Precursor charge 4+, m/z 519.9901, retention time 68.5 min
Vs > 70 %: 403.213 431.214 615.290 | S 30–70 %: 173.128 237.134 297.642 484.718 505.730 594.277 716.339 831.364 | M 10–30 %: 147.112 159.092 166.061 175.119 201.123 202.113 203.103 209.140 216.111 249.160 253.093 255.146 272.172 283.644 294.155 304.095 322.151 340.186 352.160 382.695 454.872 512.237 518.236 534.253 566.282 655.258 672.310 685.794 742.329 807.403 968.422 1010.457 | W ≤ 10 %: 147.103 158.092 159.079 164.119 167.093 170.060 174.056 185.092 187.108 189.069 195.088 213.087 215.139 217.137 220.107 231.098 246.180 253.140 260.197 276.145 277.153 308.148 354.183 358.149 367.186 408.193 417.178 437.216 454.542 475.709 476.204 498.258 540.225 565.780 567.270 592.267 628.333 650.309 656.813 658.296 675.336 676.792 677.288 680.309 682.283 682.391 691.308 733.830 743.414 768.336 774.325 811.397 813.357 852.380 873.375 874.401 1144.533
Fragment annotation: {"y1-NH3": 158.092, "internal-GH-CO": 167.093, "y1": 175.119, "internal-PD-CO": 185.092, "internal-GM": 189.069, "internal-GH": 195.088, "y3++": 202.113, "a2": 209.140, "internal-PD": 213.087, "b4++": 216.111, "b2": 237.134, "internal-YL-CO": 249.160, "internal-HD": 253.093, "y2-NH3": 255.146, "y2": 272.172, "b3-H2O": 276.145, "internal-YL": 277.153, "b3": 294.155, "b5++": 297.642, "internal-GMD": 304.095, "y5++": 308.148, "internal-DVH": 352.160, "b6++": 354.183, "internal-GHY": 358.149, "b7++": 382.695, "y3": 403.213, "internal-LGMD": 417.178, "b4": 431.214, "b12+++": 454.542, "y8-H2O++": 475.709, "y8-NH3++": 476.204, "y8++": 484.718, "b9++": 505.730, "y4": 518.236, "y9++": 534.253, "a5": 566.282, "b5": 594.277, "y5": 615.290, "y12-H2O++": 676.792, "y12-NH3++": 677.288, "y12++": 685.794, "y6": 716.339, "y13-NH3++": 733.830, "y13++": 742.329, "y7-H2O": 813.357, "y7": 831.364, "y8": 968.422, "b9": 1010.457}
Ranked matches: {"HVGHYLGMDVHDTPDMPR": "99%"}
Modified residues: none; Formula: C89H133N27O27S2; Calculated monoisotopic mass: 2075.9306 Da; Mass error: +0.4 ppm; Explained intensity: 70%; Backbone bonds with an ion: 15 of 17; Protein: Xaa-Pro aminopeptidase 3 (XPNPEP3, Q9NQH7); Residues: 421-438; Protein's organism: Homo sapiens; Observed mass: 2075.931 Da; Order taken from the database: H1-V2, M8-D9

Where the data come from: Species of origin: Homo sapiens. Sample details: strain: LoVo. The method of fragmentation was HCD.